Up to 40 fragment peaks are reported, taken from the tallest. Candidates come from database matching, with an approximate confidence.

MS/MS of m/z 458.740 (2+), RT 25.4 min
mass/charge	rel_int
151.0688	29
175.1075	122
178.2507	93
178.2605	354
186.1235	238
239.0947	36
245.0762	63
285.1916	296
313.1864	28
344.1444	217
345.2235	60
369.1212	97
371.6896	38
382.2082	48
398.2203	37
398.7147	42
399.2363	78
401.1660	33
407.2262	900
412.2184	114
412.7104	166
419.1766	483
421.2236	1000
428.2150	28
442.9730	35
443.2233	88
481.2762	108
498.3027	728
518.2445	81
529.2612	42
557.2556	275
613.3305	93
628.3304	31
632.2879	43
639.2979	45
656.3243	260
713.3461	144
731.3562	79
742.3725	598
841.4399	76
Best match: GKVNVDEVG, near certain
Theoretical neutral mass: 915.4662 Da; Share of listed intensity explained: 67%; Bond coverage: 7 of 8; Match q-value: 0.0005; Protein match: Hemoglobin subunit beta (HBB, P68871); Location: 17-25; Organism: Homo sapiens; Neutral mass: 915.465 Da; Stretches of unproven order: G1-K2
Annotated peaks:
| m/z | ion |
|---|---|
| 421.22 | b8²⁺ |
| 498.30 | b5 |
| 742.37 | b7 |
| 419.18 | y4 |
| 285.19 | b3 |
| 186.12 | b2 |
| 344.14 | internal VDE |
| 412.71 | b8-NH3²⁺ |
| 713.35 | y7-H2O |
| 175.11 | y2 |
| 412.22 | b8-H2O²⁺ |
| 481.28 | b5-NH3 |
| 613.33 | b6 |
| 518.24 | y5 |
| 731.36 | y7 |
| 399.24 | b4 |
| 841.44 | b8 |
| 245.08 | internal DE |
| 382.21 | b4-NH3 |
| 632.29 | y6 |
| 371.69 | b7²⁺ |
| 401.17 | y4-H2O |
| 428.22 | internal VNVD |
| 313.19 | internal VNV |

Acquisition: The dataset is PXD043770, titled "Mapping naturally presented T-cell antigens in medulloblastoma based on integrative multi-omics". Organism of origin: Homo sapiens. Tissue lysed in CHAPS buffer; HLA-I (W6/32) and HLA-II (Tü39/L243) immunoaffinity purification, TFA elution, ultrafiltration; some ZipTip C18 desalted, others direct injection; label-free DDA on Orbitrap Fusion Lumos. Experimental condition: material: brain tumor tissue; clinical group: medulloblastoma; extract: HLA class I immunoprecipitation (W6/32). The workflow contained no protease digestion step. Acquisition: CID on Orbitrap Fusion Lumos.